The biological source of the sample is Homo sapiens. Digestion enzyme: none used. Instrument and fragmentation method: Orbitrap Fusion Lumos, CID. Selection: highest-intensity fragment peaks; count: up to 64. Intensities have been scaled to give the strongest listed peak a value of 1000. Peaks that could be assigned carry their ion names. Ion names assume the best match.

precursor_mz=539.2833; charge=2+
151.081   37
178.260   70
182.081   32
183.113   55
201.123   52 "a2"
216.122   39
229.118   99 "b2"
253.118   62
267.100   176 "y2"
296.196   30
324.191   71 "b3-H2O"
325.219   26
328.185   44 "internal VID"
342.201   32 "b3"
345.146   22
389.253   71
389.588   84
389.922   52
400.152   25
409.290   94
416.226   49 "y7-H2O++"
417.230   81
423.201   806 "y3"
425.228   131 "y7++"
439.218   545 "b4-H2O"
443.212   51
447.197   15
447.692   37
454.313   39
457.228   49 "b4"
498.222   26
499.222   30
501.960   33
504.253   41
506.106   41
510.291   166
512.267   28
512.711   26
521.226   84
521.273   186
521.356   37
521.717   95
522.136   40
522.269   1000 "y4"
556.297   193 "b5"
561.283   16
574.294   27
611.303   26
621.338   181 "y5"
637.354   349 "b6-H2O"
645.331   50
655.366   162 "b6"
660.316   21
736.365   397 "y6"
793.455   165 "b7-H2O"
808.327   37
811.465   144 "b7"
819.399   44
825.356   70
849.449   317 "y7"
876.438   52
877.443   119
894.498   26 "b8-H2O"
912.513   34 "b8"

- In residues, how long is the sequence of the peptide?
  It has 9 residues.

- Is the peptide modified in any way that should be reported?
  Yes. Present: oxidation on M9.

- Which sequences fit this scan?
  EVIDVVRTM(+15.99)
Chance of being right: 99%
Other candidates: none

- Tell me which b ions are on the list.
  b2, b3, b4, b5, b6, b7 and b8.

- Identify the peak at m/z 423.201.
  The annotation at m/z 423.201 is y3, which stands for the last 3 residues (RTM), charge 1+.